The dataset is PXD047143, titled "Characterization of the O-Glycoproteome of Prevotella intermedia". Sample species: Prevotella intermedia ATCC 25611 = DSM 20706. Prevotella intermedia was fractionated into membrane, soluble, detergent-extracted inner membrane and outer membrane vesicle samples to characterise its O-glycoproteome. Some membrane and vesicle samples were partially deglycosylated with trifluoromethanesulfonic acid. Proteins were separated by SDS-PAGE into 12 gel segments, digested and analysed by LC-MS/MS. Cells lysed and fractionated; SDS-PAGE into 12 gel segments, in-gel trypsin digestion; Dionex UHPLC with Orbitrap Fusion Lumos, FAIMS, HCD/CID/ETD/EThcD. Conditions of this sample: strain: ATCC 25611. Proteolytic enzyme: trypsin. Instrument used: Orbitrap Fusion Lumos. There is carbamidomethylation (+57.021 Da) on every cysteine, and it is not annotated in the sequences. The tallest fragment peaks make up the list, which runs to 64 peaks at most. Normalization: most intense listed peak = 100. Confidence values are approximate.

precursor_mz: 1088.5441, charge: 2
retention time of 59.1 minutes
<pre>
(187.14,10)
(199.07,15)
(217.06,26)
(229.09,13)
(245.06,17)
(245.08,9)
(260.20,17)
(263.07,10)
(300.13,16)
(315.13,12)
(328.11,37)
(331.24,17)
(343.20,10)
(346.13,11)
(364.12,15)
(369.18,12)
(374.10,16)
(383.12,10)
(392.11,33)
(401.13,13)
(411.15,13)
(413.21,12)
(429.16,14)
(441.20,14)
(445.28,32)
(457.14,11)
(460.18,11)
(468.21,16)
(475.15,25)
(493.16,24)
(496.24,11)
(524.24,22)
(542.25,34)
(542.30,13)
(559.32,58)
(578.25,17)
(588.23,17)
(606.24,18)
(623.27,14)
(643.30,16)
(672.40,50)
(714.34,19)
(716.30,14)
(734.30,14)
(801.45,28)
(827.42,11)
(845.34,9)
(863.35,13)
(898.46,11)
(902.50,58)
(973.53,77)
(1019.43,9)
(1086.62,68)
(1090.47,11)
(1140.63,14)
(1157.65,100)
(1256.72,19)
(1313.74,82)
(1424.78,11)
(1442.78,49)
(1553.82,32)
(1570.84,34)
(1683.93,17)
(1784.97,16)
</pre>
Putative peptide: M(+15.99)N(+0.98)ETLQEGVALATEINNALK 99%
Calculated mass: 2175.0729 Da
Error: +0.3 ppm
Matched intensity: 84%
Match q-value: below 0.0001
From protein: Triosephosphate isomerase (tpiA, A0A2M8TS90)
Residues: 465-484
Organism: Prevotella intermedia
Annotation:
<pre>
(187.14,10) "none"
(199.07,15) "b2-CH4SO"
(217.06,26) "none"
(229.09,13) "internal NN"
(245.06,17) "b2-H2O"
(245.08,9) "internal N(+0.98)E"
(260.20,17) "y2"
(263.07,10) "b2"
(300.13,16) "internal NNA"
(315.13,12) "internal QEG"
(328.11,37) "b3-CH4SO"
(331.24,17) "y3"
(343.20,10) "internal TLQ"
(346.13,11) "internal N(+0.98)ET"
(364.12,15) "a3"
(369.18,12) "none"
(374.10,16) "b3-H2O"
(383.12,10) "none"
(392.11,33) "b3"
(401.13,13) "none"
(411.15,13) "none"
(413.21,12) "internal INNA"
(429.16,14) "b4-CH4SO"
(441.20,14) "none"
(445.28,32) "y4"
(457.14,11) "none"
(460.18,11) "none"
(468.21,16) "none"
(475.15,25) "b4-H2O"
(493.16,24) "b4"
(496.24,11) "none"
(524.24,22) "none"
(542.25,34) "b5-CH4SO"
(542.30,13) "y5-NH3"
(559.32,58) "y5"
(578.25,17) "a5"
(588.23,17) "b5-H2O"
(606.24,18) "b5"
(623.27,14) "none"
(643.30,16) "none"
(672.40,50) "y6"
(714.34,19) "none"
(716.30,14) "b6-H2O"
(734.30,14) "b6"
(801.45,28) "y7"
(827.42,11) "none"
(845.34,9) "b7-H2O"
(863.35,13) "b7"
(898.46,11) "none"
(902.50,58) "y8"
(973.53,77) "y9"
(1019.43,9) "b9"
(1086.62,68) "y10"
(1090.47,11) "b10"
(1140.63,14) "y11-NH3"
(1157.65,100) "y11"
(1256.72,19) "y12"
(1313.74,82) "y13"
(1424.78,11) "y14-H2O"
(1442.78,49) "y14"
(1553.82,32) "y15-NH3"
(1570.84,34) "y15"
(1683.93,17) "y16"
(1784.97,16) "y17"
</pre>